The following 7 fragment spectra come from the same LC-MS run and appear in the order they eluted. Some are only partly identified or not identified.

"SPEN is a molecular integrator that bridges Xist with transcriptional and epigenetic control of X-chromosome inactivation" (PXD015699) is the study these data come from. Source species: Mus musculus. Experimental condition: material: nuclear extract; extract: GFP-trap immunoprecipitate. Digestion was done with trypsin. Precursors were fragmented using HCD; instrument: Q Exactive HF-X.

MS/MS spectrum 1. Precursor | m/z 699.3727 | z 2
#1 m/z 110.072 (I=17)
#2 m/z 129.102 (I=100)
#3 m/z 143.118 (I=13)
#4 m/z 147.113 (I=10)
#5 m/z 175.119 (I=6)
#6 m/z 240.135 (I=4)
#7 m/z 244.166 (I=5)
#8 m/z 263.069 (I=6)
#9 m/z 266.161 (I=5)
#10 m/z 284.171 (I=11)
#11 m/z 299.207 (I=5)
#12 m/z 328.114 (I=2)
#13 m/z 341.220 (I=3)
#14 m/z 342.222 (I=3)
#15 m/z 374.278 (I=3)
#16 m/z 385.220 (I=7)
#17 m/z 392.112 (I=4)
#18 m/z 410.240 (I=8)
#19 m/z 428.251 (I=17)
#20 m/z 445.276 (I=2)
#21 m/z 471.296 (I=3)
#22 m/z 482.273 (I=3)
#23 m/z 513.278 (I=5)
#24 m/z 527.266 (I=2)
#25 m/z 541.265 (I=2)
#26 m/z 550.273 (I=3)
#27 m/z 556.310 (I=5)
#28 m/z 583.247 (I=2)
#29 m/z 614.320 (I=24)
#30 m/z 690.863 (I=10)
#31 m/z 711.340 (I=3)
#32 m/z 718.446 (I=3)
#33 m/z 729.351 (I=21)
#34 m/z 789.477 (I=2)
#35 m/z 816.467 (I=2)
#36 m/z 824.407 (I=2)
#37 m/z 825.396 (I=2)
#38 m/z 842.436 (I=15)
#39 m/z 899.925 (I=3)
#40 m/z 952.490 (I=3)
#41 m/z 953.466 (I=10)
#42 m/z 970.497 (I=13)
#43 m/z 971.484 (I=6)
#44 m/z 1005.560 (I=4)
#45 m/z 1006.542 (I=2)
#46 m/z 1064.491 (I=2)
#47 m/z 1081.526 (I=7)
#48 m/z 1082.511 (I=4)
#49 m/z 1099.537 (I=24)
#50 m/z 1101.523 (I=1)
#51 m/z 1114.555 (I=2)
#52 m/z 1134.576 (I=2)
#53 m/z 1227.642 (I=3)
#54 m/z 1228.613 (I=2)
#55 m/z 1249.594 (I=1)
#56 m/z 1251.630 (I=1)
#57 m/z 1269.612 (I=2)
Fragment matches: H immonium = 110.072, y1-18 = 129.102, a2 = 143.118, y1 = 147.113, y2-18 = 266.161, y2 = 284.171, b3 = 299.207, y3 = 385.220, b4-18 = 410.240, b4 = 428.251, y4 = 513.278, y9-18^2+ = 541.265, y9^2+ = 550.273, b5 = 556.310, y10^2+ = 614.320, parent-17^2+ = 690.863, y6-18 = 711.340, y6 = 729.351, y7 = 842.436, y8-18 = 952.490, y8-17 = 953.466, y8 = 970.497, y9-18 = 1081.526, y9-17 = 1082.511, y9 = 1099.537, y10 = 1227.642, b11 = 1251.630
Possible peptides:
* GLKEQLSEQTHK | 99%
Mods: none | Explained intensity: 80%

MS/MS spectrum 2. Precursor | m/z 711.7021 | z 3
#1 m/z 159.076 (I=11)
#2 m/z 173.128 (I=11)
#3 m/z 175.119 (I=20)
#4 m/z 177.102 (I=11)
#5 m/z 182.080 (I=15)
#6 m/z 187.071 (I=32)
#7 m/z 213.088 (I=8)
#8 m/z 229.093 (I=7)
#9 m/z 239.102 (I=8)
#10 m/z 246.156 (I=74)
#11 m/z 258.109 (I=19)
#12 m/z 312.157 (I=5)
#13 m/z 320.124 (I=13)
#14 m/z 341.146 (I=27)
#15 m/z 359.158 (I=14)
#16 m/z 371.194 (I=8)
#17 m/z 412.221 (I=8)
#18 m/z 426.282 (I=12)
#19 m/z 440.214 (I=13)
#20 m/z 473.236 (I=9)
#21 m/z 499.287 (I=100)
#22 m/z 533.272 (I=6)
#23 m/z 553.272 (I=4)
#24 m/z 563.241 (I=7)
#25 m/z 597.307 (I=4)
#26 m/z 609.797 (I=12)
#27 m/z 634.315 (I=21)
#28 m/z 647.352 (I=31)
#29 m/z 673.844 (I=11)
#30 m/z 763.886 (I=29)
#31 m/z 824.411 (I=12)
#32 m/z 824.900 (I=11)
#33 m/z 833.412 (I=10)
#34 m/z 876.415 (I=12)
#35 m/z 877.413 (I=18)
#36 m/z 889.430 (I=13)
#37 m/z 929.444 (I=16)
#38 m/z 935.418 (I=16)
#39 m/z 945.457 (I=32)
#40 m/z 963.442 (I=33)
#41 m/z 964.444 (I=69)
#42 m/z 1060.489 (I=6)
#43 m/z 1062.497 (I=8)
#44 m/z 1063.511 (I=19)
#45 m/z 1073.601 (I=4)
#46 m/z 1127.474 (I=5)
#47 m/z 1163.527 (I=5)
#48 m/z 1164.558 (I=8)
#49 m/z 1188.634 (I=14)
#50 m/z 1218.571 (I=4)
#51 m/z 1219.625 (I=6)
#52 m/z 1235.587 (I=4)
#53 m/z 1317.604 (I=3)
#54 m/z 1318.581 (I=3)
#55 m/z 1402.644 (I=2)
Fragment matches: y1 = 175.119, b4 = 426.282, y9^2+ = 473.236, y5 = 533.272, y6 = 634.315, y9 = 945.457, y10 = 1060.489, b11 = 1073.601, b12 = 1188.634, y13 = 1317.604
Possible peptides:
* VVARPPPVGAEDPDVTASAER | 90%
Mods: none | Explained intensity: 14%
Apparently also in the isolation window: GEATVSFDDPPSAK [z=2] - b2 = 187.071, b3 = 258.109, b4 = 359.158, y5 = 499.287, y8 = 876.415, y9 = 963.442

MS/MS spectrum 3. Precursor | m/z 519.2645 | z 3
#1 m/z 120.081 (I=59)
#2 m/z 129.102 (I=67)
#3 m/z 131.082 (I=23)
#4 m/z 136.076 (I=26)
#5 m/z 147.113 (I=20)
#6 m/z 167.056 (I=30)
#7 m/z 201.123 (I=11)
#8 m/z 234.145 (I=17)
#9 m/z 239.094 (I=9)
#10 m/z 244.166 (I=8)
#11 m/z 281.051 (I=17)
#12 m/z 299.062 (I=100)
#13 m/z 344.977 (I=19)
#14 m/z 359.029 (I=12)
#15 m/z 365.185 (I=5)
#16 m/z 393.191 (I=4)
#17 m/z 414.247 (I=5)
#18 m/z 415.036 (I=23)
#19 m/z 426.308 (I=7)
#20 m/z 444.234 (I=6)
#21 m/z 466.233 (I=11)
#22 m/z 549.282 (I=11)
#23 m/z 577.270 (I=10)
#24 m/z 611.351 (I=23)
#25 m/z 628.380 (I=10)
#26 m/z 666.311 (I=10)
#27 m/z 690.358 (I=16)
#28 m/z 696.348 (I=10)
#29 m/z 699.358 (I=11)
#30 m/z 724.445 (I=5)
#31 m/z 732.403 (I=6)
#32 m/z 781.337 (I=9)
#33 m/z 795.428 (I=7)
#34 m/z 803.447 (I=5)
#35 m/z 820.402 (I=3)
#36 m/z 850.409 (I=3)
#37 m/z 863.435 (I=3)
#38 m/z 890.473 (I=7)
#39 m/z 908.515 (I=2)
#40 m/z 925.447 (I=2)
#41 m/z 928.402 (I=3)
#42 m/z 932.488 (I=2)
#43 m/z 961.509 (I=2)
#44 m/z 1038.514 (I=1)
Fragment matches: F immonium = 120.081, y1-18 = 129.102, a2 = 131.082, y1 = 147.113, y2 = 234.145, a3 = 244.166, y3 = 365.185, y4 = 466.233, y5-18 = 577.270, b6-17 = 611.351, b6 = 628.380, y6 = 666.311, y12-18^2+ = 690.358, y12^2+ = 699.358, y7 = 781.337, b8 = 890.473, y8 = 928.402, b9 = 961.509
Possible peptides:
* SALRVTFDAETMSK | 99%
Mods: none | Explained intensity: 48%

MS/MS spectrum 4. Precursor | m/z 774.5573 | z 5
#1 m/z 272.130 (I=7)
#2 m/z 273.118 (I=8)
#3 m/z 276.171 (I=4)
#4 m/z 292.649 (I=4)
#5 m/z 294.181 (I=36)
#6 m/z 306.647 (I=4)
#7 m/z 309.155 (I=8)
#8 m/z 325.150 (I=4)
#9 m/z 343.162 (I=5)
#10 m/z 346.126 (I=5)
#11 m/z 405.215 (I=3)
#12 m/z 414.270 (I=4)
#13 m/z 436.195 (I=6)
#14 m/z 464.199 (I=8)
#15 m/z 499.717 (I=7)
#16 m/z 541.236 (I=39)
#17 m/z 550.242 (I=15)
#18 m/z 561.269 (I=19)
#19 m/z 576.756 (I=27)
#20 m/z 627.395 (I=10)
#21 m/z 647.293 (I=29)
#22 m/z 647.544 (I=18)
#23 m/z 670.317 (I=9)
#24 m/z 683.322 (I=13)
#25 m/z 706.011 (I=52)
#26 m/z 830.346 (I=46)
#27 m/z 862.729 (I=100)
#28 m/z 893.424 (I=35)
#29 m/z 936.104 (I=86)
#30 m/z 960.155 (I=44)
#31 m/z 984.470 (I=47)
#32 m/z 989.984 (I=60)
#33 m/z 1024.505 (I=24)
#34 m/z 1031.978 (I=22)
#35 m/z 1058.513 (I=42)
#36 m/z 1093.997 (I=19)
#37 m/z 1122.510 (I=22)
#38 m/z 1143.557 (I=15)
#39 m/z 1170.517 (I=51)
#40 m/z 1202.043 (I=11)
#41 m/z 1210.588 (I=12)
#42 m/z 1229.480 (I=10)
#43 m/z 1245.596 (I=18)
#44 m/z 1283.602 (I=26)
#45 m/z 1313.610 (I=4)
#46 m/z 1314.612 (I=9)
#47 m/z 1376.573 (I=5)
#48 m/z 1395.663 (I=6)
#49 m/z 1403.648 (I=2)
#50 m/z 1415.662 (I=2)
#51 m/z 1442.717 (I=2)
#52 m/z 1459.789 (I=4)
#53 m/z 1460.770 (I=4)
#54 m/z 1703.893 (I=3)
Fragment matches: internal-PSSA = 343.162, b8^2+ = 464.199, b9^2+ = 499.717, b10-18^2+ = 541.236, b10^2+ = 550.242, b11-18^2+ = 576.756, b7 = 830.346, y25^3+ = 862.729, y9 = 1024.505, y20^2+ = 1093.997, y21^2+ = 1122.510, b11 = 1170.517, y10 = 1210.588, b12 = 1283.602, y12 = 1395.663
Possible peptides:
* DRWDEAGPATALPSSAGPGQGHEADGQWATSEFREGK | 90%
Mods: none | Explained intensity: 38%

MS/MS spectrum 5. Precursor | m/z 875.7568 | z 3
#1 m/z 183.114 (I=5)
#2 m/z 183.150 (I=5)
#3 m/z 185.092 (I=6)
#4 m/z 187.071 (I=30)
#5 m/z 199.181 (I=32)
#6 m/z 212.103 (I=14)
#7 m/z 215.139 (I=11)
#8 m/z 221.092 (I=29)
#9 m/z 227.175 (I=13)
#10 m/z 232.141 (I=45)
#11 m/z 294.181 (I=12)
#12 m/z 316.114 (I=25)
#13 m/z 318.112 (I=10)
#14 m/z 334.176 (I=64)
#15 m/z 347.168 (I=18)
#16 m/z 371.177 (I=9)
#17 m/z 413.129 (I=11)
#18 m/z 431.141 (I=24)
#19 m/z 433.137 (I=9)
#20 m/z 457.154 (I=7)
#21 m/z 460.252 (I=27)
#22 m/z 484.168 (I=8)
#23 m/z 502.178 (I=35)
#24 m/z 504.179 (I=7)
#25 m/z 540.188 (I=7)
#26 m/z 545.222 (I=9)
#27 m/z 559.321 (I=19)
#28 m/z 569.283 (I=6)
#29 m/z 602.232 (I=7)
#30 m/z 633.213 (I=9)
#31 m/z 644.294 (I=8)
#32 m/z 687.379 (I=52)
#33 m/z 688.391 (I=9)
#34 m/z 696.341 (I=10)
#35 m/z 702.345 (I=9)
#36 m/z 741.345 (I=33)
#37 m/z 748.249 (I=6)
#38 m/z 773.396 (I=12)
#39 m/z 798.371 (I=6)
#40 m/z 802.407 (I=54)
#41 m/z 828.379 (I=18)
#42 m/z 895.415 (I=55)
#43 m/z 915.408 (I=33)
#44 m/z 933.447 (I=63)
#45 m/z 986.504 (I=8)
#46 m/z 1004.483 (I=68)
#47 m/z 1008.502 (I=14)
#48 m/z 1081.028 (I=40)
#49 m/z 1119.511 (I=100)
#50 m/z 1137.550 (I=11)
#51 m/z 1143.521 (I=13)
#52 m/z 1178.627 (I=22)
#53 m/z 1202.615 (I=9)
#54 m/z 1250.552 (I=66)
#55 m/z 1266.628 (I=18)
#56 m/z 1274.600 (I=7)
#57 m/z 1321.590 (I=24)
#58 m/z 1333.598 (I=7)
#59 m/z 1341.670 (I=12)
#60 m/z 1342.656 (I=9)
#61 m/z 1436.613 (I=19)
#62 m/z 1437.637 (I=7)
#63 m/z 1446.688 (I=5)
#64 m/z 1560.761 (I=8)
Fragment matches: b2 = 221.092, y2 = 294.181, b3 = 334.176, y6-18^2+ = 347.168, internal-PGTSSD = 545.222, y7 = 798.371, y8 = 895.415, y9 = 1008.502, y20^2+ = 1081.028, y21-18^2+ = 1137.550, y12 = 1341.670
Possible peptides:
* YGLMPGTSSDFKYGLLPSTSNDFK | 90%
Mods: none | Explained intensity: 20%
Apparently also in the isolation window: DAEDAMDAMDGAVLDGR [z=2] - b2 = 187.071, y2 = 232.141, b3 = 316.114, b4 = 431.141, y4 = 460.252, b5 = 502.178, y5 = 559.321, y7 = 687.379, b7 = 748.249, y8 = 802.407, y9 = 933.447, y10 = 1004.483, y11 = 1119.511, y12 = 1250.552, y13 = 1321.590, y14 = 1436.613

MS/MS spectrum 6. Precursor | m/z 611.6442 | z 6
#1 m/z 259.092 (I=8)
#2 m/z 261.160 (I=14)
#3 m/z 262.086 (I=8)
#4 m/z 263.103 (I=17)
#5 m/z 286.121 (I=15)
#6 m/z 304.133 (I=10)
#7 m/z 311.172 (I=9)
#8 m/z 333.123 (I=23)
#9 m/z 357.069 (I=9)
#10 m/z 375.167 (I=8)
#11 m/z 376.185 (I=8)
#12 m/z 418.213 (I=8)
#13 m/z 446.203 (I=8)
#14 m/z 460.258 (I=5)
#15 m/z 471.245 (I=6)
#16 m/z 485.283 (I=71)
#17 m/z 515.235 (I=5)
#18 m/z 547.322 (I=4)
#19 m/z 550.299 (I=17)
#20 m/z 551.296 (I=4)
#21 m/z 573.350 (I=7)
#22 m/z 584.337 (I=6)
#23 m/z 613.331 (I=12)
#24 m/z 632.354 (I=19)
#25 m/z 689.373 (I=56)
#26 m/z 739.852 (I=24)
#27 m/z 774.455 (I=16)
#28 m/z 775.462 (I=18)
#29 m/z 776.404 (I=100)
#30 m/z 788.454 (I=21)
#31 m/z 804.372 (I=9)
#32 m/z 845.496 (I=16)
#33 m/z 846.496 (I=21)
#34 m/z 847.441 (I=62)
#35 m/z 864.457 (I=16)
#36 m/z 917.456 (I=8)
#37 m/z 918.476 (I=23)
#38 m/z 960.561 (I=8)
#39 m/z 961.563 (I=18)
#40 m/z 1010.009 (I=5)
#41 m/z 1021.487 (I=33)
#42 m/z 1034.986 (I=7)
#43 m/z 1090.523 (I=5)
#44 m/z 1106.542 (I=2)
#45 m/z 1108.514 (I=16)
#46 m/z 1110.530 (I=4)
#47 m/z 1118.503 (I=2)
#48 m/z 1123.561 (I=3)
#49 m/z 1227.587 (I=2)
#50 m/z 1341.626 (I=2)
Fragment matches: b4 = 460.258, b5 = 573.350, y12^2+ = 739.852, y15^2+ = 917.456, y9 = 1090.523, y10 = 1227.587, y11 = 1341.626
Possible peptides:
* KM[Oxidation]ALIQM[Oxidation]GSVEEAVQALIELHNHDLGENHHLR | 60%

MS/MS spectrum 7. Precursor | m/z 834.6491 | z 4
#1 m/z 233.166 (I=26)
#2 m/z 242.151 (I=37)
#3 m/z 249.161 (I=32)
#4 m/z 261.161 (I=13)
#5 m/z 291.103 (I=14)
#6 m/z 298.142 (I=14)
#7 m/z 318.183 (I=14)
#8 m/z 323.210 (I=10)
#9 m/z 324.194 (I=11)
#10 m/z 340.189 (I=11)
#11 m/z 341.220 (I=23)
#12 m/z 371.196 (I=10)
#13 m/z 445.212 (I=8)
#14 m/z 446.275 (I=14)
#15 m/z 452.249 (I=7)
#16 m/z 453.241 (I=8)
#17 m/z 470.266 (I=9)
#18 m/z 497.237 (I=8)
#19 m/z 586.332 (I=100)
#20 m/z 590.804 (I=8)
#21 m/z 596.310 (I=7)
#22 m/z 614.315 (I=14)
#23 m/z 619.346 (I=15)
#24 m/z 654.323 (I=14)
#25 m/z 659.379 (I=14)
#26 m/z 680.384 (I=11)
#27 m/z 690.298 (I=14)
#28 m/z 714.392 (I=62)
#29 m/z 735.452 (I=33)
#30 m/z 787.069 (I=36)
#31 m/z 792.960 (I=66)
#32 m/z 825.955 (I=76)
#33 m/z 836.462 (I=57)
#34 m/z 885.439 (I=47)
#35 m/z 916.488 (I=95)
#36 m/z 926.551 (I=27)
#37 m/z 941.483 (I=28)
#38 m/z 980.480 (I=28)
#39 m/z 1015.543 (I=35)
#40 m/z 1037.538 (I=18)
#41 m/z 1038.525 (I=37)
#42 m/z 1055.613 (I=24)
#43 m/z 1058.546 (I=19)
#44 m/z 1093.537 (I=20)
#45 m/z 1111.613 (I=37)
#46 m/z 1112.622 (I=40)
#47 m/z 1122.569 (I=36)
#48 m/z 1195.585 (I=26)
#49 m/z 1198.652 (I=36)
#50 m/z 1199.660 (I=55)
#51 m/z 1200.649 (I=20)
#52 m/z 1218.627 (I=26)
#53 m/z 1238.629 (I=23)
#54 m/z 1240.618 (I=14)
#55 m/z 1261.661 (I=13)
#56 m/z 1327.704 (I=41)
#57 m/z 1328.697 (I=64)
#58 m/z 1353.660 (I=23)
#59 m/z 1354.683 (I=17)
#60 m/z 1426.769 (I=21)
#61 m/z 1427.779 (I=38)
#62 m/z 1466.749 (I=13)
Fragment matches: y7 = 836.462, y17^2+ = 941.483, y9 = 1038.525, y19^2+ = 1058.546, y11 = 1238.629, y12 = 1353.660, y13 = 1466.749
Possible peptides:
* SAPAEFMNVSGESFISSQLDSLSDDFTGLRK | 60%